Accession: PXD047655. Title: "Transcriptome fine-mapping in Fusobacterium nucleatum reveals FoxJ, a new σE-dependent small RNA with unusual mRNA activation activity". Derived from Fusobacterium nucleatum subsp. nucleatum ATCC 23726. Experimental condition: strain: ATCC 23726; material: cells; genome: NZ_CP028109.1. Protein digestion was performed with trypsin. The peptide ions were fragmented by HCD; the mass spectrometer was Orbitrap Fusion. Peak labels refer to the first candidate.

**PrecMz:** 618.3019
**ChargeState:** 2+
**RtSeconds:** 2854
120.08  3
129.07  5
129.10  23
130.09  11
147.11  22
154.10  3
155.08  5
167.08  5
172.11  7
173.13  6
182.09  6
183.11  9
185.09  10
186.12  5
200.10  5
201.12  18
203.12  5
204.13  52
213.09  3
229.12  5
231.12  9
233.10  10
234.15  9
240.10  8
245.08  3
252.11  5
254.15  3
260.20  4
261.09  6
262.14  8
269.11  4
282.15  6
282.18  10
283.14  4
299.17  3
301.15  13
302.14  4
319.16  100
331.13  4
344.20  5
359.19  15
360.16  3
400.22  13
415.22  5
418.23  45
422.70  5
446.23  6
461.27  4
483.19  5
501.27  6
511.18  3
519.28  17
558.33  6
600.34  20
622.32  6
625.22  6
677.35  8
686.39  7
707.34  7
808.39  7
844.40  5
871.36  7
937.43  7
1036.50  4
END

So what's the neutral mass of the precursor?
Evaluating 2 × (m/z − 1.00728) gives 1234.589 Da.

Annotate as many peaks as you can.
147.11  y1
234.15  y2
461.27  y4
677.35  y6
808.39  y7
937.43  y8
1036.50  y9
200.10  b2
299.17  b3
129.10  y1-H2O
130.09  y1-NH3
182.09  b2-H2O
282.15  b3-NH3
871.36  b8-H2O
172.11  a2

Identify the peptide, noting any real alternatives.
1. QAVEMSENISK (99%)
Likely co-fragmented peptide: EMMHNFSPDK/2 at m/z 618.26, with b2 261.09, y2 262.14, y3 359.19, y4 446.23, y6 707.34, y7 844.40